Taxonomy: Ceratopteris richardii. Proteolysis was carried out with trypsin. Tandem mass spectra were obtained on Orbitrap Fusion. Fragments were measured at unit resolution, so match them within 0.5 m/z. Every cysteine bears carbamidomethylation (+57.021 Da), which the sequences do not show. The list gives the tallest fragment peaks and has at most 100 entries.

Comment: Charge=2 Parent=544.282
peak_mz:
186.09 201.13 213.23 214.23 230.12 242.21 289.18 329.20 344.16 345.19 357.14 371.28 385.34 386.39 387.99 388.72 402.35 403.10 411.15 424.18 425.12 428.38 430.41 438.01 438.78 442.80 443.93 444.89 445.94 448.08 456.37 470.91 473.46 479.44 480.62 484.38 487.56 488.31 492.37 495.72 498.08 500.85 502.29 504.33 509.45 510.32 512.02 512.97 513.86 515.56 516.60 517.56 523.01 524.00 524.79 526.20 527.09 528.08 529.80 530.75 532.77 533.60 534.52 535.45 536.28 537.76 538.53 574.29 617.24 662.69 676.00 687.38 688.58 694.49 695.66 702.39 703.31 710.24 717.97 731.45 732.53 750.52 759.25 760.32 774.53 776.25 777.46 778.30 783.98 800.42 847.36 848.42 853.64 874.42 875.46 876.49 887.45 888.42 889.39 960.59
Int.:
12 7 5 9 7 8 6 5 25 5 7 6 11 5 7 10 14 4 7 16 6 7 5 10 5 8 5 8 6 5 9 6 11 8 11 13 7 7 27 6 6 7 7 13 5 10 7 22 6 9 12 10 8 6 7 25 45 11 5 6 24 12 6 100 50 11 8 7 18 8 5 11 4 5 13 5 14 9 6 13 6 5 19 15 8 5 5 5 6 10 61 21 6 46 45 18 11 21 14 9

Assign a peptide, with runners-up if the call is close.
NVDGAM(+15.99)VPLR
Confidence in the match: 0.98

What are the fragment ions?
a2 186.09
b2 214.23
b3 329.20
y3 385.34
y8(2+) 438.01
y4 484.38
parent-H2O(2+) 535.45
y6 702.39
b7 703.31
y7 759.25
b8 800.42
y8 874.42

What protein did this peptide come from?
S-adenosylmethionine synthase (KP509_11G098500, A0A8T2TVQ1), residues 211 to 220.

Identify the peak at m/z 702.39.
m/z 702.39 is labelled y6, which refers to the last 6 residues (AMVPLR), charge 1+.